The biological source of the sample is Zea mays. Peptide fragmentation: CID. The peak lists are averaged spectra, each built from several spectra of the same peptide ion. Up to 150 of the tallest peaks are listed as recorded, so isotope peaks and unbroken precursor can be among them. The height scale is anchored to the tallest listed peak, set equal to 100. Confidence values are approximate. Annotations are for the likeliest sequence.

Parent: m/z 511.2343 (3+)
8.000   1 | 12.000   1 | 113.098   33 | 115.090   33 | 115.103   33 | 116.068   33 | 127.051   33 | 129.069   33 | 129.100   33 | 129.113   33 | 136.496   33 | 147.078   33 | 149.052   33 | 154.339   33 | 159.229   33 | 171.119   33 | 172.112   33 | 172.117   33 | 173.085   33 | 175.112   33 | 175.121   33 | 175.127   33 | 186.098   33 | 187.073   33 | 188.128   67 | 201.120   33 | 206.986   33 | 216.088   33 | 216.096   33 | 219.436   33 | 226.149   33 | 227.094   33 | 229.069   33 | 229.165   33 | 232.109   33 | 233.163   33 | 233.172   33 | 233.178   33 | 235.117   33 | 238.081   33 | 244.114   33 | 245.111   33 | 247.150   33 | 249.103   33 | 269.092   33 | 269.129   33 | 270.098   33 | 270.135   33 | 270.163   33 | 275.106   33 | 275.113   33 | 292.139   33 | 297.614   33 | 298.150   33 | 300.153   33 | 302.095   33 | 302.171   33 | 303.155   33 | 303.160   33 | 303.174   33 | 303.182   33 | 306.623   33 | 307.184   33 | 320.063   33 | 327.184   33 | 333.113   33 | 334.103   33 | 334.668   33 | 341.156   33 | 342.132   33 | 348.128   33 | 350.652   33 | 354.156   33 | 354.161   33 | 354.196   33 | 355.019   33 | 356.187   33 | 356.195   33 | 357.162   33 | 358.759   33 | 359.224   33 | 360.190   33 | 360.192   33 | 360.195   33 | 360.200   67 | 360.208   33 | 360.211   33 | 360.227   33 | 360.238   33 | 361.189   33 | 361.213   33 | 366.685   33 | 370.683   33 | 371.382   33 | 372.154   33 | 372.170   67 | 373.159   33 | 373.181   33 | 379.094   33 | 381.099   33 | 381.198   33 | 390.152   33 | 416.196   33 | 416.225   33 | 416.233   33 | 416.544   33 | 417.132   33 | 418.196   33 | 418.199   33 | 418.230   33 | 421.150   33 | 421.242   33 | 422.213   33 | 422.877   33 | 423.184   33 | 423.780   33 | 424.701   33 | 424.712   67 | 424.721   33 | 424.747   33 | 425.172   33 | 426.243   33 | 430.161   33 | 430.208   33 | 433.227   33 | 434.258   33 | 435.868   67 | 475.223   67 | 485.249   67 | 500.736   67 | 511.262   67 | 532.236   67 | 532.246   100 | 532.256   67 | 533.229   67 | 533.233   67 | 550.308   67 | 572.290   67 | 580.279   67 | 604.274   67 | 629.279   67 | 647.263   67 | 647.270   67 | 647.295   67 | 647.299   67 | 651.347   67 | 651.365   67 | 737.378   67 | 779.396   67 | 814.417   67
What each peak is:
m/z 129.113: immonium R
m/z 175.121: y1+
m/z 235.117: b2+
m/z 303.174: y3+
m/z 350.652: y8-H2O++
m/z 354.156: b3-H2O+
m/z 360.200: y4+
m/z 372.170: b3+
m/z 475.223: y5+
m/z 485.249: b4+
m/z 500.736: b11++
m/z 532.246: y6+
m/z 572.290: b5+
m/z 629.279: y7-H2O+
m/z 647.270: y7+
m/z 814.417: b9+
Best candidate: SFHLSAGGGADGDGGAR
P(correct): 99%
Other possibilities: none in contention
Mods: none
Matched intensity: 15%
Cleavages seen: 11 of 16
Order taken from the database: S1-F2, A6-G9, G15-A16